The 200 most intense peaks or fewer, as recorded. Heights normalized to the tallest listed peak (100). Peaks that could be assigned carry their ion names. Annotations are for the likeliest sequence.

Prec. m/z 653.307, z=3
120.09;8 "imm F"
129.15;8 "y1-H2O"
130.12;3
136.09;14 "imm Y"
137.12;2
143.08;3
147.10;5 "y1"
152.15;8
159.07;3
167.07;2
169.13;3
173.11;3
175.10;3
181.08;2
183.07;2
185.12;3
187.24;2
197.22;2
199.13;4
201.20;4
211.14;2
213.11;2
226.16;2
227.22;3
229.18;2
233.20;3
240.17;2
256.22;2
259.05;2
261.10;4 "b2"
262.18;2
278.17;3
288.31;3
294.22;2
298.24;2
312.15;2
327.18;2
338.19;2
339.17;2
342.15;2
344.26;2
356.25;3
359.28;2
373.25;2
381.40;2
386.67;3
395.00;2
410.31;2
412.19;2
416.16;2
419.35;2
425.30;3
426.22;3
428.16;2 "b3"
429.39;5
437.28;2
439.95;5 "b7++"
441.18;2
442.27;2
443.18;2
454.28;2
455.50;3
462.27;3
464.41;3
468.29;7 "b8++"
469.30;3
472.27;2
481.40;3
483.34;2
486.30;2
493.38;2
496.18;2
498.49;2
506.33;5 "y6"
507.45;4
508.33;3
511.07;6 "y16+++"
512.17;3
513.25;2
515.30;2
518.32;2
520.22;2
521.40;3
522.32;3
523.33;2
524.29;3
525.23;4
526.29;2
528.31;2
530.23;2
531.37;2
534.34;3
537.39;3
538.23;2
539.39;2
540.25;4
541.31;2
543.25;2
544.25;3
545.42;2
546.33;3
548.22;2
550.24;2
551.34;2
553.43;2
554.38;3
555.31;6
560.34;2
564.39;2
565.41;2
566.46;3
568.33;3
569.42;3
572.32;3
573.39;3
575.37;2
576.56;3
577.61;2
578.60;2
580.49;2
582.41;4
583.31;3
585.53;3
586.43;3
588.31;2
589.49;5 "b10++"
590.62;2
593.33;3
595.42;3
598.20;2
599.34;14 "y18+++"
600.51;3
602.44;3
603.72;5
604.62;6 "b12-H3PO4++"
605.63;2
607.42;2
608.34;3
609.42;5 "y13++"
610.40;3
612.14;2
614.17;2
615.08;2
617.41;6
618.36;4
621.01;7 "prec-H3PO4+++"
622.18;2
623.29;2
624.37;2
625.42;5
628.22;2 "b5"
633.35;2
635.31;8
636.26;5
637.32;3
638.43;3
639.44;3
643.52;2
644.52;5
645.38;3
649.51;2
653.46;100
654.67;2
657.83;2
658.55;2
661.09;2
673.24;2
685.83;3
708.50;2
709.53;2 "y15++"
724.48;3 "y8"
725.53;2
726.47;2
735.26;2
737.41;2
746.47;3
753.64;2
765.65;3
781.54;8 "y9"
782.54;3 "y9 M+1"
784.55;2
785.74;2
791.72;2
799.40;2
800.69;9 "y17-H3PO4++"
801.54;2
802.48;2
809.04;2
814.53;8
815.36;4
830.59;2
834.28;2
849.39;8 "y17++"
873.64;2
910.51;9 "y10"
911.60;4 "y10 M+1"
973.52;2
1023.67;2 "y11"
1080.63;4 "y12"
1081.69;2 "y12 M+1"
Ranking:
* YPS(+79.97)LSLHGIEGAFSGSGAK (confidence 65%)
* YPSLS(+79.97)LHGIEGAFSGSGAK (confidence 35%)
The fragments leave the site open.
Protein's organism: Homo sapiens

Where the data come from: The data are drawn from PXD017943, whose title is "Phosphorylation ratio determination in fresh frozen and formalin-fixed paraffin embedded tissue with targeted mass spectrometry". Sampled organism(s): Homo sapiens. Experimental condition: material: fresh frozen brain tissue; clinical group: normal brain. Instrument for these spectra: Orbitrap Fusion Lumos. Expect fragment mass errors of up to 0.5 m/z.